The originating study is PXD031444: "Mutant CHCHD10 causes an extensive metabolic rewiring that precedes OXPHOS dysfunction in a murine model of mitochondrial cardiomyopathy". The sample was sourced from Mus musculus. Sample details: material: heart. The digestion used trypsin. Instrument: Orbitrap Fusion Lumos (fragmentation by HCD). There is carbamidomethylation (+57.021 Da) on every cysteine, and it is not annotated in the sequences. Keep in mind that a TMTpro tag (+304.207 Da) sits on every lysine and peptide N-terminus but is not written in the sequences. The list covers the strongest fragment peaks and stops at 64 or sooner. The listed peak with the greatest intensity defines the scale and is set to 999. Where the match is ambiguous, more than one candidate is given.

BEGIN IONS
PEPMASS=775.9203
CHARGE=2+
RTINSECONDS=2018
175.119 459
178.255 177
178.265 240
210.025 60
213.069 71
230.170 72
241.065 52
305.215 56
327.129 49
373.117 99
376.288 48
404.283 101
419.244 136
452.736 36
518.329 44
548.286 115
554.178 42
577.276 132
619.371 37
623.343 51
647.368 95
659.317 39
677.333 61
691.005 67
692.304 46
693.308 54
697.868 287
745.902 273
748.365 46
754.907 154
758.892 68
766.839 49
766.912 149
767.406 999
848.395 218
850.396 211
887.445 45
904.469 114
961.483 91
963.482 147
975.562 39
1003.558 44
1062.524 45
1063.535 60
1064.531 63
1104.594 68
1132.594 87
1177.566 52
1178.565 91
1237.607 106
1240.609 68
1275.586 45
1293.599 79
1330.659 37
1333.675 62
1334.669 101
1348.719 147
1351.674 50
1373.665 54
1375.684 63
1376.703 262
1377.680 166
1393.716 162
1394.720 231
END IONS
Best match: VNEAREELMR (99%)
Calculated monoisotopic mass: 1549.8207 Da
Intensity explained: 38%
Fragment assignments: 175.119 (y1) | 305.215 (cleaved tag) | 376.288 (a1) | 404.283 (b1) | 419.244 (y3) | 452.736 (y7(2+)) | 518.329 (b2) | 548.286 (y4) | 619.371 (a3) | 623.343 (b8(2+)) | 647.368 (b3) | 659.317 (y5-18) | 677.333 (y5) | 766.912 (precursor-18(2+)) | 767.406 (precursor-17(2+)) | 887.445 (y7-17) | 904.469 (y7) | 975.562 (a6) | 1003.558 (b6) | 1104.594 (a7) | 1132.594 (b7)